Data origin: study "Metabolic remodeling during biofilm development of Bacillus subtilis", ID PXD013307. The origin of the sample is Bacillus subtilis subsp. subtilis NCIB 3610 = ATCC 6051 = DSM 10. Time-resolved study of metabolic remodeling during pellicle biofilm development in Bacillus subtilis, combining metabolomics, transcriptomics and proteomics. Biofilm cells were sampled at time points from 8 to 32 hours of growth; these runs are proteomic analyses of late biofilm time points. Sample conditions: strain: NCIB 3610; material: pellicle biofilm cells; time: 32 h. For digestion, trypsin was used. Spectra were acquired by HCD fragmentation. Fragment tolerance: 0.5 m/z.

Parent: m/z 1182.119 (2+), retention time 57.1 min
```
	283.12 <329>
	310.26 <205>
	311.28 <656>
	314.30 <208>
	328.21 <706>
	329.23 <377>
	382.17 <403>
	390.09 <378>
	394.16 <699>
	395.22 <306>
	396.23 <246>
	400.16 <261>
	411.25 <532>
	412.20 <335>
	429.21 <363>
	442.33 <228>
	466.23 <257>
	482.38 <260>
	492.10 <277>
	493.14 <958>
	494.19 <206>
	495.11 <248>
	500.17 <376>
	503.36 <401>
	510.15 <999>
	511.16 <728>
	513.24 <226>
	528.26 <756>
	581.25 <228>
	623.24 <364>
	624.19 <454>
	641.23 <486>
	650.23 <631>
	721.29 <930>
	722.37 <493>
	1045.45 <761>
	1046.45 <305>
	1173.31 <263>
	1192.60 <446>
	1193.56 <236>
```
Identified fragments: 390.09 y3 | 503.36 y4 | 650.23 y5 | 721.29 y6 | 1045.45 y9 | 1192.60 y10 | 328.21 b3 | 429.21 b4 | 528.26 b5 | 641.23 b6 | 310.26 b3-H2O | 510.15 b5-H2O | 623.24 b6-H2O | 624.19 b6-NH3 | 1173.31 precursor-H2O^2 | 722.37 y6 M+1 | 1046.45 y9 M+1 | 1193.56 y10 M+1
First choice: QAQTVIVGTGTDFPNIAFLNEK (fairly confident, 90%)
Calculated monoisotopic mass: 2362.2169 Da
Intensity explained: 52%
Bonds covered: 10 of 21
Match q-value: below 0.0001
Protein match: L-cystine-binding protein TcyJ (tcyJ, O34406)
Location: 31-52
Species: Bacillus subtilis
Observed mass: 2362.223 Da